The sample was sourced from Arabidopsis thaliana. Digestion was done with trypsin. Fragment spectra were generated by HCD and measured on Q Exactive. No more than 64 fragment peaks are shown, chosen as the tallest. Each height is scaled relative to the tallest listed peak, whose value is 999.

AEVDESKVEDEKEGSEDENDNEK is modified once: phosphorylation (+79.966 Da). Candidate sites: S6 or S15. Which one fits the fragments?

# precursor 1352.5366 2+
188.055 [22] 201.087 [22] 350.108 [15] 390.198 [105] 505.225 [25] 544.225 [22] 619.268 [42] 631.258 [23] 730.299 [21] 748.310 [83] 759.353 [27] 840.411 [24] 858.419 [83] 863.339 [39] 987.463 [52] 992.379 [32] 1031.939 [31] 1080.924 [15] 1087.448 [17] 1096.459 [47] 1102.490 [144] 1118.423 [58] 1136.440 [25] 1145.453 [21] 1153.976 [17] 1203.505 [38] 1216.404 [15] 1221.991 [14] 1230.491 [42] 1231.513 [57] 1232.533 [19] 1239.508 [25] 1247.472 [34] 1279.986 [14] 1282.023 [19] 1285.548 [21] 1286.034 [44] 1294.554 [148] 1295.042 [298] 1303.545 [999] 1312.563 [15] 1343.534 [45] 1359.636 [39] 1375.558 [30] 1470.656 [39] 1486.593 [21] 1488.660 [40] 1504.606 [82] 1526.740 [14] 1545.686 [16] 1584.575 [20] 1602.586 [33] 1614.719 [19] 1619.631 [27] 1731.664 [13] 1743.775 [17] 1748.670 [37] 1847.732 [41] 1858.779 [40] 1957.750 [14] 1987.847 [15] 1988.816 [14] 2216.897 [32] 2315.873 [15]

S15, not S6, is consistent with b8 at 858.419, b9 at 987.463 and b10 at 1102.490. The site is S15, and the peptide is written AEVDESKVEDEKEGS[Phospho]EDENDNEK.

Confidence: 0.99
Peak annotations: 390.198 (y3); 505.225 (y4); 619.268 (y5); 748.310 (y6); 863.339 (y7); 992.379 (y8); 1216.404 (y10); 1602.586 (y13); 1080.924 (y18++); 1145.453 (y19++); 201.087 (b2); 544.225 (b5); 631.258 (b6); 759.353 (b7); 858.419 (b8); 987.463 (b9); 1102.490 (b10); 1359.636 (b12); 1488.660 (b13); 1545.686 (b14); 730.299 (y6-H2O); 1118.423 (y10-H3PO4); 1247.472 (y11-H3PO4); 1375.558 (y12-H3PO4); 1504.606 (y13-H3PO4); 1584.575 (y13-H2O); 1619.631 (y14-H3PO4); 1748.670 (y15-H3PO4); 1847.732 (y16-H3PO4); 1031.939 (y18-H3PO4++); 1096.459 (y19-H3PO4++); 1136.440 (y19-H2O++); 1153.976 (y20-H3PO4++); 1203.505 (y21-H3PO4++); 840.411 (b8-H2O); 1470.656 (b13-H2O); 1614.719 (b15-H3PO4); 1858.779 (b17-H3PO4); 2216.897 (b20-H3PO4); 1230.491 (b22-H3PO4++); 1303.545 (prec-H3PO4++); 1343.534 (prec-H2O++)